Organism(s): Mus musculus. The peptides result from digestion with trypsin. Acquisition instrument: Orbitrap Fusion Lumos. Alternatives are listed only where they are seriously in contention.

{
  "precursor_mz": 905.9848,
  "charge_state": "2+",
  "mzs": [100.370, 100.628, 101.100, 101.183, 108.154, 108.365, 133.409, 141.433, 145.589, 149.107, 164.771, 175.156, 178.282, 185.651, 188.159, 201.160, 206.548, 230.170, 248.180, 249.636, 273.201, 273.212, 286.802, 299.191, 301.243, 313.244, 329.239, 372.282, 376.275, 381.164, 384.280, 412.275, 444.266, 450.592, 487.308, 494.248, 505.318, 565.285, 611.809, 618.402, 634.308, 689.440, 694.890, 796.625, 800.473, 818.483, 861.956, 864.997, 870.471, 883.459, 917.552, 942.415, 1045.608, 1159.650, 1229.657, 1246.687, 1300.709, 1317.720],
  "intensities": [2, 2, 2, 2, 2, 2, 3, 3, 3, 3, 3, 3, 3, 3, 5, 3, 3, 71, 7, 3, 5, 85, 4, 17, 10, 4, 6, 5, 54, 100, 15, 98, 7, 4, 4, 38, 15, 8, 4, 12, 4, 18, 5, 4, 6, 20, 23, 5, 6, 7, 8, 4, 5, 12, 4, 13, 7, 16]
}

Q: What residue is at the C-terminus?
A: Lysine, i.e. K.

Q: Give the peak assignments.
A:
| m/z | ion |
|---|---|
| 376.275 | y1+ +K[+229.1629] |
| 505.318 | y2+ +E |
| 618.402 | y3+ +L |
| 689.440 | y4+ +A |
| 818.483 | y5+ +E |
| 917.552 | y6+ +V |
| 1045.608 | y7+ +Q |
| 1159.650 | y8+ +N |
| 1246.687 | y9+ +S |
| 1317.720 | y10+ +A |
| 381.164 | b1+ +[+229.1629]-C[+47.9847] |
| 494.248 | b2+ +I |
| 565.285 | b3+ +A |
| 487.308 | y2-H2O+ |
| 800.473 | y5-H2O+ |
| 1229.657 | y9-NH3+ |
| 634.308 | b4-H2O+ |
| 230.170 | whole tag |

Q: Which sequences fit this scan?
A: [+229.1629]-C[+47.9847]IASNQVEALEK[+229.1629] [strong, 90%]

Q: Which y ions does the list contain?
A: y1, y2, y3, y4, y5, y6, y7, y8, y9 and y10.